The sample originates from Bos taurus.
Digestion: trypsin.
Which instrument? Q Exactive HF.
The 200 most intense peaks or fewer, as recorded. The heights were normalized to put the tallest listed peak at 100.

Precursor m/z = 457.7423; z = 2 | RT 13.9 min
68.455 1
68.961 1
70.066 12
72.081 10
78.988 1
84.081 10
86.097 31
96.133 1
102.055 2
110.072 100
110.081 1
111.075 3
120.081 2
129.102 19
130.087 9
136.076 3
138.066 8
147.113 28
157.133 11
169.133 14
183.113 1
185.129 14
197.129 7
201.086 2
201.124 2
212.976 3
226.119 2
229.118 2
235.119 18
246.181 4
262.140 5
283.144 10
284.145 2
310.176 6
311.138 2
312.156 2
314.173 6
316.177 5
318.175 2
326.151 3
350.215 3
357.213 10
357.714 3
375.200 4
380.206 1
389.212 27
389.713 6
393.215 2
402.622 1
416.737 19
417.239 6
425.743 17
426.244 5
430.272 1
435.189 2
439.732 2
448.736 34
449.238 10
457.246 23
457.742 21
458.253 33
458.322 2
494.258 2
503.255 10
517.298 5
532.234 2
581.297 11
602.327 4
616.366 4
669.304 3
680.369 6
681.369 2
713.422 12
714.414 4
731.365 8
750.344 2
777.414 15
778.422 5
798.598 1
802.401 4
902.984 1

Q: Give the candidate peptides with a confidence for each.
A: HPVSTM(+15.99)VK [secure]

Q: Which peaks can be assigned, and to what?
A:
  70.066 imm(P)
  72.081 imm(V)
  84.081 imm(K-NH3)
  110.072 imm(H)
  111.075 imm(H) iso1
  129.102 y1-H2O
  130.087 y1-NH3
  147.113 y1
  169.133 int PV-CO
  197.129 int PV
  235.119 b2
  246.181 y2
  316.177 b3-H2O
  326.151 b6-H2O++
  357.213 y7-CH4SO++
  357.714 y7-CH4SO++ iso1
  380.206 y7-H2O++
  389.212 y7++
  389.713 y7++ iso1
  393.215 y3
  425.743 precursor-CH4SO++
  426.244 precursor-CH4SO++ iso1
  435.189 int VSTM(+15.99)
  448.736 precursor-H2O++
  449.238 precursor-H2O++ iso1
  457.742 precursor++
  517.298 y5-CH4SO
  581.297 y5
  616.366 y6-CH4SO
  669.304 b6
  680.369 y6
  681.369 y6 iso1
  713.422 y7-CH4SO
  777.414 y7
  778.422 y7 iso1

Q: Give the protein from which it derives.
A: L-lactate dehydrogenase B chain (LDHB, Q5E9B1), residues 272 to 279 (shared; other genes: 3).

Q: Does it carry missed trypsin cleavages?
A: None present.